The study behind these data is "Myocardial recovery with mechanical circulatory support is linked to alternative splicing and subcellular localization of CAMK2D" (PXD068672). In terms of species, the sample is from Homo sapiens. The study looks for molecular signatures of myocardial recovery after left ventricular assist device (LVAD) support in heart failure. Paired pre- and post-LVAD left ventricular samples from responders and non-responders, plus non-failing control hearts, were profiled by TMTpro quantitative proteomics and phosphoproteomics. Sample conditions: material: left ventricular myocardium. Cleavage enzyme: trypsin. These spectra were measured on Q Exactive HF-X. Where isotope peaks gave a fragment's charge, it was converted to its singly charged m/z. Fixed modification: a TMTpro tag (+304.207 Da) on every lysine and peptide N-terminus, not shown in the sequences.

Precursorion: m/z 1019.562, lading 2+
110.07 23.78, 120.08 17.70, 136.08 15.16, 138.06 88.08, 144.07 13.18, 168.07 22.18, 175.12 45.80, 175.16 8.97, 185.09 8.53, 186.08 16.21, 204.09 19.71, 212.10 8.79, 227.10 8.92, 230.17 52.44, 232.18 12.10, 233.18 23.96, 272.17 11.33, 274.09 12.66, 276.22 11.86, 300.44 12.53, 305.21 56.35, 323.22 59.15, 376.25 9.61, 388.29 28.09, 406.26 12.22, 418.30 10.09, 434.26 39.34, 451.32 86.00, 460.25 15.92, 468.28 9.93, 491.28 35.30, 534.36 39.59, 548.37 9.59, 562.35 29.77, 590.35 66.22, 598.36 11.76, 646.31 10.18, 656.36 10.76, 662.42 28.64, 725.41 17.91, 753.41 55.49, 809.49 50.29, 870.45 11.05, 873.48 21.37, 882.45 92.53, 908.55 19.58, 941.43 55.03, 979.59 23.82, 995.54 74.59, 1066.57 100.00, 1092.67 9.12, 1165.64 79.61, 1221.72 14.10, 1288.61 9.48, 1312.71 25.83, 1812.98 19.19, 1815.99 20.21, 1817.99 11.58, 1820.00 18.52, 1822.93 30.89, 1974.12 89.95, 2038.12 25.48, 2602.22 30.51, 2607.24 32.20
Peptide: EGVYELAVFQM(+15.99)K 99%
Matched intensity: 54%; Cleavages seen: 11 of 11; Protein match: Protein NipSnap homolog 3B (NIPSNAP3B, Q9BS92); Position in protein: 143-154; Neutral mass: 2037.109 Da; Residues whose order the peaks leave open: none
Interpreted peaks:
110.07 23.78 unassigned, 120.08 17.70 Imm-F, 136.08 15.16 Imm-Y, 138.06 88.08 unassigned, 144.07 13.18 unassigned, 168.07 22.18 unassigned, 175.12 45.80 unassigned, 175.16 8.97 unassigned, 185.09 8.53 unassigned, 186.08 16.21 unassigned, 204.09 19.71 unassigned, 212.10 8.79 unassigned, 227.10 8.92 unassigned, 230.17 52.44 unassigned, 232.18 12.10 unassigned, 233.18 23.96 unassigned, 272.17 11.33 unassigned, 274.09 12.66 unassigned, 276.22 11.86 unassigned, 300.44 12.53 unassigned, 305.21 56.35 intact tag, 323.22 59.15 unassigned, 376.25 9.61 unassigned, 388.29 28.09 unassigned, 406.26 12.22 a1, 418.30 10.09 unassigned, 434.26 39.34 b1, 451.32 86.00 y1, 460.25 15.92 unassigned, 468.28 9.93 unassigned, 491.28 35.30 b2, 534.36 39.59 y2-CH4SO, 548.37 9.59 unassigned, 562.35 29.77 a3, 590.35 66.22 b3, 598.36 11.76 y2, 646.31 10.18 unassigned, 656.36 10.76 unassigned, 662.42 28.64 y3-CH4SO, 725.41 17.91 a4, 753.41 55.49 b4, 809.49 50.29 y4-CH4SO, 870.45 11.05 unassigned, 873.48 21.37 y4, 882.45 92.53 b5, 908.55 19.58 y5-CH4SO, 941.43 55.03 unassigned, 979.59 23.82 y6-CH4SO, 995.54 74.59 b6, 1066.57 100.00 b7, 1092.67 9.12 y7-CH4SO, 1165.64 79.61 b8, 1221.72 14.10 y8-CH4SO, 1288.61 9.48 unassigned, 1312.71 25.83 b9, 1812.98 19.19 unassigned, 1815.99 20.21 unassigned, 1817.99 11.58 unassigned, 1820.00 18.52 unassigned, 1822.93 30.89 unassigned, 1974.12 89.95 unassigned, 2038.12 25.48 prec, 2602.22 30.51 unassigned, 2607.24 32.20 unassigned